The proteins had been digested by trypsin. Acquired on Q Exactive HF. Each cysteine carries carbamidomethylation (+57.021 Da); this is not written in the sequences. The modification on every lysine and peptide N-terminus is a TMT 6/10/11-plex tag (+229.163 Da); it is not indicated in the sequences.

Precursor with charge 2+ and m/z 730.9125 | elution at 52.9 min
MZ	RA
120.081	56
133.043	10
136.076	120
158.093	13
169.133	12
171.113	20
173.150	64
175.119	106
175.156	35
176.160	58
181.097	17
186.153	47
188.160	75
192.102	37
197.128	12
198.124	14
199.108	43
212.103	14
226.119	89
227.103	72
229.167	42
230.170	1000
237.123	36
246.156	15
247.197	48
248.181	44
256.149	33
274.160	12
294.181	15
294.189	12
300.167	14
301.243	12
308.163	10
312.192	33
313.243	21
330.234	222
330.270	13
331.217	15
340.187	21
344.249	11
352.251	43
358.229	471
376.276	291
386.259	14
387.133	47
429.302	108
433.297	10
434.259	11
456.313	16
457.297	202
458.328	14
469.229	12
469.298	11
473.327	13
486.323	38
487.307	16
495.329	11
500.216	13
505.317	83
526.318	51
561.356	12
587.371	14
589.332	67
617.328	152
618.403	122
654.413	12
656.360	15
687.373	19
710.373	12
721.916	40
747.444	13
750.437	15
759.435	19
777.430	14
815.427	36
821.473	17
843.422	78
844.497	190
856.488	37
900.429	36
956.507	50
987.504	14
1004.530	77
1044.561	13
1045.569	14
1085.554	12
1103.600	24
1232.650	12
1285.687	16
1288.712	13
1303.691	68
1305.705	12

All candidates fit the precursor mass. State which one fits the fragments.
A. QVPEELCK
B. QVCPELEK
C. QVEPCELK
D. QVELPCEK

QVCPELEK, listed as B.

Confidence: 99%
Assignments: 133.043 is immonium C(cam), 199.108 is int PE-28, 227.103 is int PE, 230.170 is cleaved tag, 330.234 is a(1), 340.187 is int PEL, 358.229 is b(1), 376.276 is y(1), 387.133 is int CPE, 429.302 is a(2), 457.297 is b(2), 469.229 is int PELE, 487.307 is y(2)-18, 500.216 is int CPEL, 505.317 is y(2), 589.332 is a(3), 617.328 is b(3), 618.403 is y(3), 747.444 is y(4), 815.427 is a(5), 843.422 is b(5), 844.497 is y(5), 956.507 is b(6), 987.504 is y(6)-17, 1004.530 is y(6), 1085.554 is b(7), 1103.600 is y(7)